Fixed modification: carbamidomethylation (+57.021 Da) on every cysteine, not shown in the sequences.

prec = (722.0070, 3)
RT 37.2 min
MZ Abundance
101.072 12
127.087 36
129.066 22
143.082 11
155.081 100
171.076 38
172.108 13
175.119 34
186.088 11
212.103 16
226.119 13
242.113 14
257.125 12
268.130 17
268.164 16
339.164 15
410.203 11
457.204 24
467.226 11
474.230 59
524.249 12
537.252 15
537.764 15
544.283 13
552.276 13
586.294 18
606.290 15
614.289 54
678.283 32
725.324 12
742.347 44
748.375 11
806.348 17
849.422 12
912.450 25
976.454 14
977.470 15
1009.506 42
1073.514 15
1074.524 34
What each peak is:
175.119: y1
474.230: y4
678.283: y6
806.348: y7
976.454: y9
1073.514: y10
537.252: y10^2+
129.066: b2
257.125: b4
467.226: b6
524.249: b7
457.204: y4-NH3
614.289: y6-CH4SO
742.347: y7-CH4SO
912.450: y9-CH4SO
1009.506: y10-CH4SO
101.072: a2
172.108: a3
226.119: AGP internal
242.113: P(ox)GA internal
268.130: GPP(ox) internal
268.164: PGL internal
339.164: AGPP(ox) internal
410.203: PP(ox)GAA internal
Match: GAAGPP(ox)GPP(ox)GAAGTPGLQGM(ox)P(ox)GER
Match probability: 0.35

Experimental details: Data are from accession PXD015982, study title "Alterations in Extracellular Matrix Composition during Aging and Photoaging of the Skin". Species of origin: Homo sapiens. Recorded for this sample: material: skin, forearm (sun-exposed); extract: insoluble ECM fraction (CNBr digest). Digestion: trypsin. Which instrument? LTQ Orbitrap Velos.